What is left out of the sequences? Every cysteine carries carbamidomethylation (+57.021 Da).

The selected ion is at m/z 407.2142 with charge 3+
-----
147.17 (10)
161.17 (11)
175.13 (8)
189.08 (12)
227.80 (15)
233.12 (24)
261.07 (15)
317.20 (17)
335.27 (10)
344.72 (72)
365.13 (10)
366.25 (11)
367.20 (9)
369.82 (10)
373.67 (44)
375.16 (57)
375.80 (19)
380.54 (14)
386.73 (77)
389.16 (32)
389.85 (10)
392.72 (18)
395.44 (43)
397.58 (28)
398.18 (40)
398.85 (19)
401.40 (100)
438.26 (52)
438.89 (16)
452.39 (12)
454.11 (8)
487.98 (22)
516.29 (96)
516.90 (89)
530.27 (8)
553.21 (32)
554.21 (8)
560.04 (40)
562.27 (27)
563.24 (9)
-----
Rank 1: TSGVHNIGHAAR
ID confidence: almost certain
Mods: none
Matched intensity: 44%
Cleavages seen: 7 of 11
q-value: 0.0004
Protein's organism: Escherichia coli
Termini: one end was not made by the enzyme
Residues the ladder does not order: G3-V4, N6-G8
Assigned peaks: 161.17 a2; 175.13 y1; 189.08 b2; 317.20 y3; 344.72 y10 3+; 369.82 y7 2+; 373.67 y11 3+; 401.40 p-H2O 3+; 438.26 y8 2+; 452.39 b9 2+; 454.11 y4; 487.98 y9 2+ or b10 2+; 516.29 y10 2+; 560.04 y11 2+

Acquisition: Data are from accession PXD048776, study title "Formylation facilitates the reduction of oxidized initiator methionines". Organism of origin: Escherichia coli. Conditions of this sample: method: C18 nanoLC, Orbitrap Fusion Lumos, positive mode, DDA CID. The peptides result from digestion with trypsin. The fragments were produced by CID. The fragment scans are low resolution (about ±0.5 m/z).